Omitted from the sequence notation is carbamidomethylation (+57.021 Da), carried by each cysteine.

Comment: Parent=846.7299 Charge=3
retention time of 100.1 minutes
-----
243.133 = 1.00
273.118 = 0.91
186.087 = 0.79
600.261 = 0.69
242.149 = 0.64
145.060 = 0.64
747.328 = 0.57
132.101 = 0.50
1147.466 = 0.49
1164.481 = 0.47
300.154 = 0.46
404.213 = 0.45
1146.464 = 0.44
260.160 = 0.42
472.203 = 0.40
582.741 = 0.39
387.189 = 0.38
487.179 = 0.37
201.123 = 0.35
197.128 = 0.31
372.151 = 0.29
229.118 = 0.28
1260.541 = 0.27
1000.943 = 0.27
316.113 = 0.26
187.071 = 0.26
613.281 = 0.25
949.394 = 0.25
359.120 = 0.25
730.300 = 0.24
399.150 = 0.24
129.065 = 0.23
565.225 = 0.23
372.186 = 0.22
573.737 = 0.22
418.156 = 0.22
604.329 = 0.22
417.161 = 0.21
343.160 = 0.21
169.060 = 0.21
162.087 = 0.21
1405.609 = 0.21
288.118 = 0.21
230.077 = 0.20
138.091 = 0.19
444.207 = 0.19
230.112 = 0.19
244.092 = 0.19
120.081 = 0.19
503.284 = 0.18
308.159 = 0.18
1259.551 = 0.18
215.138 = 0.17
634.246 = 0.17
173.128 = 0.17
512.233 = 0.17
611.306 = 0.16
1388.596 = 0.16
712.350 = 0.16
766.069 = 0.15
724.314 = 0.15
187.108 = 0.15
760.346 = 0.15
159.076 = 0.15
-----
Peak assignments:
120.081: immonium F
132.101: y1
145.060: int. SG
159.076: int. TG
169.060: int. GE-H2O
186.087: int. GQ
187.071: int. GE
187.108: int. VS
197.128: int. TL-H2O
201.123: a2
215.138: int. TL
229.118: b2
230.077: int. DN
230.112: int. QT
242.149: y2-H2O
243.133: y2-NH3
244.092: int. NE
260.160: y2
273.118: int. SGQ
288.118: int. TGE
300.154: y3-NH3
316.113: int. GEE
343.160: b3
359.120: int. DNE
372.151: int. NEQ
372.186: int. VSGQ
387.189: y4-NH3
404.213: y4
417.161: int. TGEE
418.156: int. SDNT
444.207: a4
472.203: b4
487.179: int. DNEQ
503.284: y5
600.261: b5
604.329: y6
730.300: b6-NH3
747.328: b6
949.394: b8
1146.464: b10-H2O
1147.466: b10-NH3
1164.481: b10
1259.551: b11-H2O
1260.541: b11-NH3
1388.596: b12-NH3
1405.609: b12
Rank 1: IDNEQFSDNTLQTGEELTVSGQL (99%)
Molecular formula: C106H168N28O44
Error: -3.6 ppm
Intensity explained: 81%
Backbone bonds with an ion: 13 of 22
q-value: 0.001
Species: Nitrososphaera viennensis
Observed mass: 2537.168 Da
Order taken from the database: I1-D2, S7-D8, N9-T10, L11-Q12, T13-L17, S20-G21

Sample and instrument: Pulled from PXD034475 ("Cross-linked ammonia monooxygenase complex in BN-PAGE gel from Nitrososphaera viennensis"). Taxon: Nitrososphaera viennensis EN76. Conditions of this sample: strain: EN76; material: membrane protein complex (ammonia monooxygenase band); treatment: DSSO cross-linking; medium: freshwater medium with ammonium chloride and pyruvate, continuous culture; extract: DDM membrane extract, BN-PAGE band 7. Digestion enzyme: trypsin. Note that the data were acquired on Q Exactive HF with HCD fragmentation.